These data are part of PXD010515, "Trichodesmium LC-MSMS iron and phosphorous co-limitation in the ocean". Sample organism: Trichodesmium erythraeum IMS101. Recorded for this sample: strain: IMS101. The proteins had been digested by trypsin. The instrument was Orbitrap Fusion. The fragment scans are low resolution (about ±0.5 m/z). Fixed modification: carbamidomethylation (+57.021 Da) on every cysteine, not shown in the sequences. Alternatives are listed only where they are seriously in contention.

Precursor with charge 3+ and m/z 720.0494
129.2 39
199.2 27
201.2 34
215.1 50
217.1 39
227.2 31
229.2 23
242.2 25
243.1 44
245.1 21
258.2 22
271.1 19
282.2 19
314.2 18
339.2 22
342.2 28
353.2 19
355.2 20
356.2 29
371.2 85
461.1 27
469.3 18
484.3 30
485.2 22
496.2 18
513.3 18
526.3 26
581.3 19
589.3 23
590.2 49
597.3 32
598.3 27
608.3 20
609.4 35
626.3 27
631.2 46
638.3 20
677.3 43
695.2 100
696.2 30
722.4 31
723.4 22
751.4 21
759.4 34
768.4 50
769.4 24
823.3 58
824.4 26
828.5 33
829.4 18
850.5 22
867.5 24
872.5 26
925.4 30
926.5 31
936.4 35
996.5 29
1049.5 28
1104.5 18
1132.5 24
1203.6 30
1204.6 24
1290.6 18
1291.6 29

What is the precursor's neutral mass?
Mass (neutral) 2157.126 Da, computed as (m/z − 1.00728) × 3.

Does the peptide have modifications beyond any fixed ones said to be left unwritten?
Yes - oxidation on M17.

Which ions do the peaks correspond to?
215.1 [a2+]; 217.1 [y2-H2O+]; 243.1 [b2+]; 353.2 [b3-H2O+]; 371.2 [b3+]; 484.3 [b4+]; 597.3 [b5+]; 677.3 [y6-H2O+]; 695.2 [y6+]; 696.2 [y6+ M+1]; 751.4 [b7-NH3+]; 768.4 [b7+]; 769.4 [b7+ M+1]; 823.3 [y7+]; 824.4 [y7+ M+1]; 850.5 [b8-NH3+]; 867.5 [b8+]; 936.4 [y8+]; 996.5 [b9+]; 1049.5 [y9+]; 1291.6 [y11+]

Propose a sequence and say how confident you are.
IEQILNGVELLLKPTDM(ox)ES (near certain)

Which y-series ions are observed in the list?
y6, y7, y8, y9 and y11.

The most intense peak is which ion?
m/z 695.2 represents y6+, namely the last 6 residues (PTDMES), charge 1+.

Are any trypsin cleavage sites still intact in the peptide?
No.